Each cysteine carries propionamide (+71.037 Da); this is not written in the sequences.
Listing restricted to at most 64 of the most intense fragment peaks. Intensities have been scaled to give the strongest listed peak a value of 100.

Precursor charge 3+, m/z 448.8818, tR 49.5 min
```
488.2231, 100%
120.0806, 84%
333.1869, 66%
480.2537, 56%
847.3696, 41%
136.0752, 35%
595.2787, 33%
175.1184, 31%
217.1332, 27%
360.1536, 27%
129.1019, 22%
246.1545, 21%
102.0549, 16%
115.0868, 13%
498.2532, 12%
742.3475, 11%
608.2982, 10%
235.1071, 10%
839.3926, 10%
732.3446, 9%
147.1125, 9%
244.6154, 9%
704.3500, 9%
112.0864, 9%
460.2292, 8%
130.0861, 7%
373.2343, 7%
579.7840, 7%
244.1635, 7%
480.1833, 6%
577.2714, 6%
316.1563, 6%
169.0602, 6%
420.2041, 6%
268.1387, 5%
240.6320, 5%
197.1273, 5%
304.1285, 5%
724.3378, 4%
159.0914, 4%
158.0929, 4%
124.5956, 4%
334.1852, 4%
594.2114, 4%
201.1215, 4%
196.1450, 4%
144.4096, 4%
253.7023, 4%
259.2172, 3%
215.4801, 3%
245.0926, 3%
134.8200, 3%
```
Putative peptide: EGYRPFDFSAR - firm
Calculated monoisotopic mass: 1343.6258 Da | Intensity explained: 78% | Bonds covered: 10 of 10
Peak identities: a(1) = 102.0549, imm R-NH3 = 112.0864, imm F = 120.0806, imm Y = 136.0752, y(1)-NH3 = 158.0929, b(2)-H2O = 169.0602, y(1) = 175.1184, internal FS = 235.1071, y(4)^2 = 240.6320, b(4)-H2O^2 = 244.6154, y(2) = 246.1545, y(3)-NH3 = 316.1563, y(3) = 333.1869, internal PFD = 360.1536, y(7)^2 = 420.2041, y(4) = 480.2537, b(4)-H2O = 488.2231, y(8)^2 = 498.2532, y(5)-H2O = 577.2714, y(9)^2 = 579.7840, y(5) = 595.2787, y(10)^2 = 608.2982, y(6)-H2O = 724.3378, b(6)-H2O = 732.3446, y(6) = 742.3475, y(7) = 839.3926, b(7)-H2O = 847.3696

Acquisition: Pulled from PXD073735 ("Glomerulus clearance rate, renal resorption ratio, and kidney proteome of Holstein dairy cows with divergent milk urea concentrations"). The sample originates from Bos taurus. The study asks why Holstein dairy cows with high milk urea concentrations have lower renal clearance of urea, uric acid and creatinine. It compares renal clearance and the kidney cortex and medulla proteome of 9 high-milk-urea cows with 9 low-milk-urea cows kept on the same diet. Sample conditions: strain: German Holstein; material: kidney cortex and medulla; medium: total mixed ration, 15% crude protein. Proteolysis was carried out with trypsin. The experiment used Q Exactive HF as its mass spectrometer.